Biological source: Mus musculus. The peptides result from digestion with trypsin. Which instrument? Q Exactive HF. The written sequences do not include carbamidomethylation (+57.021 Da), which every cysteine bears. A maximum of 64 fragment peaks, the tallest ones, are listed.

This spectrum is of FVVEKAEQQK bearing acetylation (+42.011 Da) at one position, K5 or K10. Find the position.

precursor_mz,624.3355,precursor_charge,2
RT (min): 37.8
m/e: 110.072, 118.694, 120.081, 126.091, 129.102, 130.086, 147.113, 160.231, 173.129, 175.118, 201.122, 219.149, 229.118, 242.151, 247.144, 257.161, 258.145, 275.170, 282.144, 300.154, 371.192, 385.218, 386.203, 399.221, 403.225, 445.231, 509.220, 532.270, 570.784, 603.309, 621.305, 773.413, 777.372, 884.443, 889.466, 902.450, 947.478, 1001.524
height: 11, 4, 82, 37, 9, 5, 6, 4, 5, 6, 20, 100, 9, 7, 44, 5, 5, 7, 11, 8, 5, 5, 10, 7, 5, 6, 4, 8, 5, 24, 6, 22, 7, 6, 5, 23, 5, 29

K5 carries the modification: FVVEK[Acetyl]AEQQK. y2 at 275.170, y4 at 532.270 and y5 at 603.309 can be matched with the modification on K5, but not with it on K10.

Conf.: secure
Fragment assignments: 147.113 -> y1 | 275.170 -> y2 | 403.225 -> y3 | 532.270 -> y4 | 603.309 -> y5 | 773.413 -> y6 | 902.450 -> y7 | 1001.524 -> y8 | 247.144 -> b2 | 129.102 -> y1-H2O | 130.086 -> y1-NH3 | 257.161 -> y2-H2O | 258.145 -> y2-NH3 | 385.218 -> y3-H2O | 386.203 -> y3-NH3 | 884.443 -> y7-H2O | 219.149 -> a2 | 201.122 -> internal VE-CO | 229.118 -> internal VE | 242.151 -> internal K[Acetyl]A | 282.144 -> internal EK[Acetyl]-H2O | 300.154 -> internal EK[Acetyl] | 371.192 -> internal EK[Acetyl]A | 399.221 -> internal VEK[Acetyl] | 120.081 -> Imm-F | 126.091 -> Imm-K(ac)-NH3